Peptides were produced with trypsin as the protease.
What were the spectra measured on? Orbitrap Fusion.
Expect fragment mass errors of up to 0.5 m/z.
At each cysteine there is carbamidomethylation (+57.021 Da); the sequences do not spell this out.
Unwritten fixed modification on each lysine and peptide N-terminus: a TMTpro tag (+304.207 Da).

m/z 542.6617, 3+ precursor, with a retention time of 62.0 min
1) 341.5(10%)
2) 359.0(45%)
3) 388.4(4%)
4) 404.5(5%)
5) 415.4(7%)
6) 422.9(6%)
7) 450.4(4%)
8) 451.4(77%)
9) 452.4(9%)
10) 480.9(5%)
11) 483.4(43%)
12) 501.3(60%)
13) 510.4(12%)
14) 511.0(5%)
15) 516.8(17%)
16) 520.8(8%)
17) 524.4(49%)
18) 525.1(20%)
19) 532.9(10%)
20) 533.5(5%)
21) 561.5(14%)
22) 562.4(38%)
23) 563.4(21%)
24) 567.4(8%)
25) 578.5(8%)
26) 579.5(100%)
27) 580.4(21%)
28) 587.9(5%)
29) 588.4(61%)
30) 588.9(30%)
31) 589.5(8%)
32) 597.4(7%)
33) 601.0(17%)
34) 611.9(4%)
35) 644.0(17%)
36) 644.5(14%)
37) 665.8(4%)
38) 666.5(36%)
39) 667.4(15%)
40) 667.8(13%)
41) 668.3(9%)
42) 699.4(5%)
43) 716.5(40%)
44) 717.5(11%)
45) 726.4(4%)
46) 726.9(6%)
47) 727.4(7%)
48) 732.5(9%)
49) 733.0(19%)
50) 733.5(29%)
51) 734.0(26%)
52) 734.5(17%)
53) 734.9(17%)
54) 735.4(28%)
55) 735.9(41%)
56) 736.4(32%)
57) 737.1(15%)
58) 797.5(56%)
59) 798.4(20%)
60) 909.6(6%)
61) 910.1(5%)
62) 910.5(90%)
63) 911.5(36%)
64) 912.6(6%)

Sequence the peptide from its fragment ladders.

The precursor ion (m/z 542.6617, charge 3+) has a neutral mass of 1624.963 Da.

The y ions, taken from the C-terminus, build up from water plus a proton (19.018):
y1 451.4: +432.4 = K(+304.21)
y2 579.5: +128.1 = Q
y3 716.5: +137.0 = H
MH+ exceeds the last y ion by 909.5, corresponding to a gap of unknown composition

b ions read from the N-terminal end; the starting point is a proton (1.007):
b1 404.5: +403.5 = V with the terminal +304.21
b2 567.4: +162.9 = Y
b3 666.5: +99.1 = V
b4 797.5: +131.0 = M
b5 910.5: +113.0 = L/I
Last b ion to whole peptide (MH+, less water): 697.5 = a gap of unknown composition

We match the spectrum to VYVMLHQK, calculated mass 1624.962 Da. Telling L from I takes more than these masses.

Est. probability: 99%
Peak identities: 359.0 y3++, 404.5 b1+, 415.4 y4++, 451.4 y1+, 452.4 y1+ M+1, 480.9 y5++, 524.4 b6++, 561.5 y2-H2O+, 567.4 b2+, 579.5 y2+, 580.4 y2+ M+1, 588.4 b7++, 611.9 y7++, 666.5 b3+, 667.4 b3+ M+1, 699.4 y3-NH3+, 716.5 y3+, 717.5 y3+ M+1, 797.5 b4+, 798.4 b4+ M+1, 910.5 b5+, 911.5 b5+ M+1